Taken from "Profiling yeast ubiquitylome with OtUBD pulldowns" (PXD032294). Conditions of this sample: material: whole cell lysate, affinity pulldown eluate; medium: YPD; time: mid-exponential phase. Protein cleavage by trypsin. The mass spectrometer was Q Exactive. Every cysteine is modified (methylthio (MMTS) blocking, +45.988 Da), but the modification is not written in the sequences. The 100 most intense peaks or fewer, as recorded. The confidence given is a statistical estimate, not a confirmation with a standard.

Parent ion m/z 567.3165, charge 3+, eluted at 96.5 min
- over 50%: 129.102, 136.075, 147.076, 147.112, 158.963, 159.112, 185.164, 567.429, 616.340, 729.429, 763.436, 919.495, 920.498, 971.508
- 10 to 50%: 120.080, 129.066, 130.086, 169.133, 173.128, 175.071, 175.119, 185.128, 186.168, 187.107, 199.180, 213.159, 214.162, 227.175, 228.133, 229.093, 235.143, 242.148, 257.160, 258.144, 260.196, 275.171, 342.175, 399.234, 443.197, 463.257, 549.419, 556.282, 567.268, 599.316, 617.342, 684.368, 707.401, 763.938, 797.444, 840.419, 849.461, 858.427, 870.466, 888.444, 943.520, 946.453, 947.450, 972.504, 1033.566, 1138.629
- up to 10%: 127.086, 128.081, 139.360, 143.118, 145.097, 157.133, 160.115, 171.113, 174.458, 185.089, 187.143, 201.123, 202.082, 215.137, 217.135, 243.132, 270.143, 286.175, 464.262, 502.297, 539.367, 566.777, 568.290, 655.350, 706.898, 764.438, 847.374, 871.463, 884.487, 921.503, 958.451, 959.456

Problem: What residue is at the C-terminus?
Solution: Lysine, symbol K.

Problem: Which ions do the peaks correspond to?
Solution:
129.10 → y1-H2O
130.09 → y1-NH3
147.08 → a2
147.11 → y1
175.07 → b2
257.16 → y2-H2O
258.14 → y2-NH3
270.14 → b3-H2O
275.17 → y2
342.18 → int INN
399.23 → int LER
502.30 → y4
599.32 → y5-NH3
616.34 → y5
617.34 → y5 iso1
706.90 → y12^2
707.40 → y12^2 iso1
729.43 → y6
763.44 → y13^2
763.94 → y13^2 iso1
764.44 → y13^2 iso2
840.42 → b8-H2O
858.43 → b8
943.52 → a9
971.51 → b9
972.50 → b9 iso1

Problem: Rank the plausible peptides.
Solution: SSLERPTSLINNLQK - 0.99

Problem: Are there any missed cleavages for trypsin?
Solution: No, none.

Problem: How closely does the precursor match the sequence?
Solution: Compared with the calculated m/z (567.3161), the error amounts to +0.7 ppm.

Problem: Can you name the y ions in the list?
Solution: y1, y2, y4, y5, y6, y12 and y13.